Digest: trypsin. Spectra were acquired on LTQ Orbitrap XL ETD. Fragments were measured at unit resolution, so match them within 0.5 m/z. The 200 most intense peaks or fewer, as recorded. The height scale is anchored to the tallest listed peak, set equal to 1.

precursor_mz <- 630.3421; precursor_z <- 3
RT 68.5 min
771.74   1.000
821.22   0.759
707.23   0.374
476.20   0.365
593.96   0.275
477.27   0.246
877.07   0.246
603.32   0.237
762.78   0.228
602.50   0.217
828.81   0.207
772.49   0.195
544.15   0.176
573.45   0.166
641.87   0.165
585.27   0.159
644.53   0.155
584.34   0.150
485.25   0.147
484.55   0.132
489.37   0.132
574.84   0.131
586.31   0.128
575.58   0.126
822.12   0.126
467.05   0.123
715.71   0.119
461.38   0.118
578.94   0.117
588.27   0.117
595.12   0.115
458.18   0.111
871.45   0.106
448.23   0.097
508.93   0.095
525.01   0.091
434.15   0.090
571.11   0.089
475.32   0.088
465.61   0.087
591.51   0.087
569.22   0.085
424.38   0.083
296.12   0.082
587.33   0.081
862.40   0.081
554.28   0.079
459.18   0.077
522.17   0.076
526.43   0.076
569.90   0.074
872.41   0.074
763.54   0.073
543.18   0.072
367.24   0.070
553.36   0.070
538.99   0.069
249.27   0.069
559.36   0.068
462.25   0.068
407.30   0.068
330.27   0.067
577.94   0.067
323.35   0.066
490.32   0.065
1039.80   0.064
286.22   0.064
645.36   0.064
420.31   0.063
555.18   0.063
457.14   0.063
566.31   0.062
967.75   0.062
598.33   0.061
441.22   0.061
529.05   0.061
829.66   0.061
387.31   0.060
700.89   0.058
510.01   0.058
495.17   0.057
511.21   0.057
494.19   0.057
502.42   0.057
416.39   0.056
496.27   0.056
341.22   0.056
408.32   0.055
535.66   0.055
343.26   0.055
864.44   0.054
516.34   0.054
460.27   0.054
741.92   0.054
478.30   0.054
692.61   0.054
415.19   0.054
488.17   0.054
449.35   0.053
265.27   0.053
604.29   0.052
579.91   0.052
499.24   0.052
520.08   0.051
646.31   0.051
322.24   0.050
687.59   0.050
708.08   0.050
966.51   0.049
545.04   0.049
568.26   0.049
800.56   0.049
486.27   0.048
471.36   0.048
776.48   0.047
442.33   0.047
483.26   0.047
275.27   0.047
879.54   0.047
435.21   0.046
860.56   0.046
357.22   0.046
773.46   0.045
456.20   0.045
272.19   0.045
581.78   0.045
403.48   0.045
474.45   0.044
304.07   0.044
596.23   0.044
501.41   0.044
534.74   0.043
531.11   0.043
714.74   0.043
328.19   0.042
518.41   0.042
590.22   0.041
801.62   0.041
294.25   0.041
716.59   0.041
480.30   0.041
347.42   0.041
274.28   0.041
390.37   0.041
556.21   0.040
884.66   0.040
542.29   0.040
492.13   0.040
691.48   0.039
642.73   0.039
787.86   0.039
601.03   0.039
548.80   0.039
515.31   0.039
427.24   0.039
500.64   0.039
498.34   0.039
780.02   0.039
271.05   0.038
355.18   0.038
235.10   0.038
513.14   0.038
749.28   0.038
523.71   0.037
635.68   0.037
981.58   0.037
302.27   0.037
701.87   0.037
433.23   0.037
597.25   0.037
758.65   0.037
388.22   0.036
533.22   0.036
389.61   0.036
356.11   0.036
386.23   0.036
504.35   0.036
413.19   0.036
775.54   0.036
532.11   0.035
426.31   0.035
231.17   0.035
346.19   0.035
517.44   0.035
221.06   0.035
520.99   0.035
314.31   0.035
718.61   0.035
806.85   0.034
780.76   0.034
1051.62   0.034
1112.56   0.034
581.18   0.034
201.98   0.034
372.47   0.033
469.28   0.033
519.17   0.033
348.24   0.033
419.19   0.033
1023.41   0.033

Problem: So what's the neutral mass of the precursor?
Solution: 1888.004 Da, from (m/z − 1.00728) × 3.

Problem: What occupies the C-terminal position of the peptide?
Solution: That is lysine (K).

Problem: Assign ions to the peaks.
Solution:
- 275.27: y2 +KK
- 489.37: y4 +VD
- 602.50: y5 +L
- 715.71: y6 +L
- 828.81: y7 +I
- 641.87: y11^2
- 707.23: y12^2 +M
- 771.74: y13^2 +E
- 821.22: y14^2 +V
- 871.45: y15^2 +T
- 588.27: b10^2
- 644.53: b11^2 +L
- 578.94: b10-H2O^2
- 716.59: y6 M+1
- 829.66: y7 M+1

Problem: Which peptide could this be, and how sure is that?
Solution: M(+15.99)TVEMENPLILLVDKK
Match probability: 0.99

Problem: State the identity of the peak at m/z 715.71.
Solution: Ion: y6. m/z: 715.71. Corresponds to the last 6 residues (LLVDKK), charge 1+.